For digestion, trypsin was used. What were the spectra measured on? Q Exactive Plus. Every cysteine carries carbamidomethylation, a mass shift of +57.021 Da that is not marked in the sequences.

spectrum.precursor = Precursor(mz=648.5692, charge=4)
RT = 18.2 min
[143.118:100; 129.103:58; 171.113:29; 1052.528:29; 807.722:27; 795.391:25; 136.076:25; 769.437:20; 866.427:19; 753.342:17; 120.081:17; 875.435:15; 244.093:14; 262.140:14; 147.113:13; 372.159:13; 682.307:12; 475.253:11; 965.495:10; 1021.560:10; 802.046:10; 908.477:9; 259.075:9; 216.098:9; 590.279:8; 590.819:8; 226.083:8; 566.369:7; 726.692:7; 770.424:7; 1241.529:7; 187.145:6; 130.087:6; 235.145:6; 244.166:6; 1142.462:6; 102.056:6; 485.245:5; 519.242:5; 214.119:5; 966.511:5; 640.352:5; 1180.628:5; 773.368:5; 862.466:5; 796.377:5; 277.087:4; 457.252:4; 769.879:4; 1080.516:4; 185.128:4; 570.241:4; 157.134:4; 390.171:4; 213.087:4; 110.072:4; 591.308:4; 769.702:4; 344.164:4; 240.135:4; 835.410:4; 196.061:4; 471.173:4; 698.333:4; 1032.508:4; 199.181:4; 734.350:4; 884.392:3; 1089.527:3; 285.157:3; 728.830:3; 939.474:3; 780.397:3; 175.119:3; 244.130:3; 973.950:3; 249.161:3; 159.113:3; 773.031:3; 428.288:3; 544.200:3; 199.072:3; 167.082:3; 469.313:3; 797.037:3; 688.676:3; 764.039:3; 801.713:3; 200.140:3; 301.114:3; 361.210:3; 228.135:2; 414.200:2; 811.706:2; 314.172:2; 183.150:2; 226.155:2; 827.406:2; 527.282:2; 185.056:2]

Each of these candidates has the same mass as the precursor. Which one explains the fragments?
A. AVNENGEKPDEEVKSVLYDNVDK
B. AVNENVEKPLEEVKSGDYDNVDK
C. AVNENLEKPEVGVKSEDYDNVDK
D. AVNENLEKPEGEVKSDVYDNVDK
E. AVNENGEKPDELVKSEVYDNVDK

Answer: A
The b and y ions that match come to 23 for A, 16 for B, 16 for C, 16 for D and 18 for E.

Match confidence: 99%
Fragment ions: 143.118 is a2 | 129.103 is y1-H2O | 171.113 is b2 | 1052.528 is y9 | 807.722 is y21 3+ | 136.076 is immonium Y | 866.427 is y7 | 753.342 is y6 | 875.435 is y15 2+ | 244.093 is internal NE | 262.140 is y2 | 147.113 is y1 | 475.253 is y4 | 965.495 is y8 | 216.098 is internal NE-CO | 590.279 is y5 | 590.819 is y10 2+ | 226.083 is internal NE-H2O | 726.692 is y19 3+ | 130.087 is y1-NH3 | 102.056 is immonium E | 214.119 is internal VN | 640.352 is y11 2+ | 1180.628 is y10 | 570.241 is internal PDEEV | 213.087 is internal PD | 769.702 is y20 3+ | 471.173 is internal PDEE | 698.333 is internal PDEEVK | 1032.508 is y18 2+ | 1089.527 is y19 2+ | 285.157 is b3 | 939.474 is y16 2+ | 244.130 is y2-H2O | 428.288 is internal KSVL | 688.676 is y18 3+ | 301.114 is internal ENG | 361.210 is y3 | 414.200 is b4 | 226.155 is internal KP